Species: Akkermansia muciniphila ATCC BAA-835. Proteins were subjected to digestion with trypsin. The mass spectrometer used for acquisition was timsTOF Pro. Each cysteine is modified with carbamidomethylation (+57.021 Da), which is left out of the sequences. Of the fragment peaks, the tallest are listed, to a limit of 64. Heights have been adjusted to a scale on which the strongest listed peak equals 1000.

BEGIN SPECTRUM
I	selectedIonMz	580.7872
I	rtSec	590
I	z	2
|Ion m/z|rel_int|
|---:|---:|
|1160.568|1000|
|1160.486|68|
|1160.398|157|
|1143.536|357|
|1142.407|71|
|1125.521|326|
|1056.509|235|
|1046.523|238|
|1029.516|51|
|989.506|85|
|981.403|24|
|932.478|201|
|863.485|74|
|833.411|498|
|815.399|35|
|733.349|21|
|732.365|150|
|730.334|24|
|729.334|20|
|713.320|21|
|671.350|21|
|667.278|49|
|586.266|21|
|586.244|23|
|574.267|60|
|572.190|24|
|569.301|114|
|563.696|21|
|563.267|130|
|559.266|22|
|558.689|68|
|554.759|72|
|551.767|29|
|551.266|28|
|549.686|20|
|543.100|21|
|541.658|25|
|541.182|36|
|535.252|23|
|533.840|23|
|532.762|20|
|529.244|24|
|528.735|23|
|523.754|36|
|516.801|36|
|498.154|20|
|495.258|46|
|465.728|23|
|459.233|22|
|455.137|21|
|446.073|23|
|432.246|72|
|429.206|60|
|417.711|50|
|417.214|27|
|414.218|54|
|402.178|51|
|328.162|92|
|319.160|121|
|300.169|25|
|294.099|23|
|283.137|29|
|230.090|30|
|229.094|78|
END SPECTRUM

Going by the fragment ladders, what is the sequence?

Precursor (2+) at m/z 580.7872: neutral mass 1159.560 Da.

y series, read from the C-terminus, starting from water plus a proton (19.018):
y? 319.160: +300.142 = a gap, perhaps H + Y, or N + W
y? 432.246: +113.086 = L/I
y? 569.301: +137.055 = H
y? 732.365: +163.064 = Y
y? 833.411: +101.046 = T
y? 932.478: +99.067 = V
y? 989.506: +57.028 = G
y? 1046.523: +57.017 = G
How far from the last y ion to MH+? 114.04 = N

From a start of one proton (1.007), the b ions read from the N-terminal end:
b? 229.094: +228.087 = a gap, perhaps M + P, or N + N
b? 328.162: +99.068 = V
b? 429.206: +101.044 = T
b? 729.334: +300.128 = a gap, perhaps H + Y, or N + W

From these steps alone: NGGVTYHL<300.142>. Any L could be I.

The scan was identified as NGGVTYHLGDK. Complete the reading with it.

GDK accounts for the 300.142 gap (calc. 300.143).
Whole peptide: calculated 1159.562 Da, measured 1159.560.

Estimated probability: 99%
Peak assignments: 1160.568 (precursor+), 833.411 (y7+), 1046.523 (y10+), 932.478 (y8+), 732.365 (y6+), 319.160 (y3+), 569.301 (y5+), 328.162 (b4+), 989.506 (y9+), 229.094 (b3+), 432.246 (y4+), 429.206 (b5+), 574.267 (b6-H2O+), 402.178 (internal TYH), 1029.516 (y10-NH3+), 495.258 (y9++), 815.399 (y7-H2O+), 417.214 (y7++), 300.169 (a4+), 729.334 (b7+)